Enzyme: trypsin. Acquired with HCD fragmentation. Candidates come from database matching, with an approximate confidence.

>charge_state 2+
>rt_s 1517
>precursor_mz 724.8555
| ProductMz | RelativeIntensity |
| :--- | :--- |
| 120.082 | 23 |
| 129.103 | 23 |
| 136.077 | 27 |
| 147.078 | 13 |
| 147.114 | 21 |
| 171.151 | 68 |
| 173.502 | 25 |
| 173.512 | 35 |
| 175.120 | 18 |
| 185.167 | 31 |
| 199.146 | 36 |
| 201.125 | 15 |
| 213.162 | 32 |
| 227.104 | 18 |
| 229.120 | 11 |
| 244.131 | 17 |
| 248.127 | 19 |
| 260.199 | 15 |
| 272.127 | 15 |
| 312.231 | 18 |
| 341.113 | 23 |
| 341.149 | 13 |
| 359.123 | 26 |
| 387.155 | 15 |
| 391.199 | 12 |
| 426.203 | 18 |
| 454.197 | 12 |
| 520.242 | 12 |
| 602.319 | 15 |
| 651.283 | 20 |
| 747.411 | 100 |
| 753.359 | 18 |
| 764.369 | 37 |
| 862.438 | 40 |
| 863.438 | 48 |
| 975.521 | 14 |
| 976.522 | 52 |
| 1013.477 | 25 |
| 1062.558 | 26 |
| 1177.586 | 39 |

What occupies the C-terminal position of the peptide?
Lysine (K)

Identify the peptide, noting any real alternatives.
N[Deamidated]GVDSLDPFDQIK 95%

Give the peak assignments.
mz,ion
120.082,immonium F
129.103,y1-H2O
147.114,y1
244.131,a3
260.199,y2
272.127,b3
387.155,b4
747.411,y6
862.438,y7
975.521,y8
1062.558,y9
1177.586,y10

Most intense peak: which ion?
Peak at m/z 747.411, assigned y6: the last 6 residues (PFDQIK), charge 1+.

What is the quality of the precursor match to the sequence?
The theoretical m/z is 724.8488, which gives an error of +9.2 ppm.

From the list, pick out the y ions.
y1, y2, y6, y7, y8, y9 and y10.

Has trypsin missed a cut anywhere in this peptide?
The peptide contains none.